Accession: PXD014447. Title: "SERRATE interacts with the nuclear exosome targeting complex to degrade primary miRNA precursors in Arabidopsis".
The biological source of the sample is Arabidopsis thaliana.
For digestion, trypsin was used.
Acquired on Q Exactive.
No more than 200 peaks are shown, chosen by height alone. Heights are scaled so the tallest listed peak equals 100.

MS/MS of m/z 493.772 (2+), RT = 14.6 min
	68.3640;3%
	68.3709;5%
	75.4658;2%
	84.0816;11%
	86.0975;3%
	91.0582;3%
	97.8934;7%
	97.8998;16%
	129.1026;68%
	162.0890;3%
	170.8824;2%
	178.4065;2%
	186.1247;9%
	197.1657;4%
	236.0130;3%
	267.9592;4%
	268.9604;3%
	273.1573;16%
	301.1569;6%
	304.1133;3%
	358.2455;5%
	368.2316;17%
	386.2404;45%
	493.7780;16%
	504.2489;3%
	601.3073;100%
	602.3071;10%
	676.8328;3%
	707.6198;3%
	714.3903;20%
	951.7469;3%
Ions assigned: 504.25 (y4) | 601.31 (y5 +P) | 301.16 (y5++) | 714.39 (y6 +L) | 273.16 (b3 +SGK) | 386.24 (b4 +L) | 368.23 (b4-H2O) | 358.25 (a4) | 186.12 (int(GK)) | 84.08 (Imm-K-NH3) | 86.10 (Imm-L/I) | 602.31 (y5 isotope)
Possible peptides:
#1 SGKLPSNQR, probability 0.90
Mods: none; Elemental formula: C40H71N15O14; Theoretical neutral mass: 985.5305 Da; Matched intensity: 62%; Order not fixed by the main ion series: S1-K3, S6-R9